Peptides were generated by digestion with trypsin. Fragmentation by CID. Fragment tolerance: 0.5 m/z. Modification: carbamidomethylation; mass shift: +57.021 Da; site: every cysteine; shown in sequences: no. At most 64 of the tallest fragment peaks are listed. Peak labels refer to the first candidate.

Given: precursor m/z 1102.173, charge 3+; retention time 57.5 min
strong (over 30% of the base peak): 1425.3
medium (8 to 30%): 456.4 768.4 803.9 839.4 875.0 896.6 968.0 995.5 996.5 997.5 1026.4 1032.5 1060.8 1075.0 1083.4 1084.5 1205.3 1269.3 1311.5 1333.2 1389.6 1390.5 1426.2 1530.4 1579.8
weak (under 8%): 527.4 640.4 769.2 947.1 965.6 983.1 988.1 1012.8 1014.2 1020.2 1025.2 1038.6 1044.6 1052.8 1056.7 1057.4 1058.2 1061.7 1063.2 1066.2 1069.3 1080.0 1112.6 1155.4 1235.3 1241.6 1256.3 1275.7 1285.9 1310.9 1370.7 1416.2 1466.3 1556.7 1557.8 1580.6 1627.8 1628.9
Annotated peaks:
- y4, 456.4
- y5 +A, 527.4
- y6 +I, 640.4
- y7 +Q, 768.4
- y9 +GA, 896.6
- y10 +T, 997.5
- y11 +D, 1112.6
- y12 +E, 1241.6
- y13 +E, 1370.7
- y15 +GE, 1556.7
- y16 +A, 1627.8
- y29+++, 1026.4
- b16++, 875.0
- b18++ +GE, 968.0
- b19++ +E, 1032.5
- b22++ +EDT, 1205.3
- b24++ +GA, 1269.3
- b25++ +Q, 1333.2
- b26++ +I, 1389.6
- b27++ +A, 1425.3
- b30++ +PIV, 1579.8
- b27-H2O++, 1416.2
- b14++ or b22+++, 803.9
- y8 or b15++, 839.4
- b29++ or y29-NH3++, 1530.4
- y7 M+1, 769.2
- y15 M+1, 1557.8
- y16 M+1, 1628.9
Match: [Acetyl]-ADPAEHREEEEEAAAAGEEEDTGAQIAPIVK, 99%
Elemental formula: C137H214N38O57; Explained intensity: 60%; Backbone bonds with an ion: 13 of 30; Residues the ladder does not order: A1-D2, P3-A15, G17-E18, G23-A24, P28-V30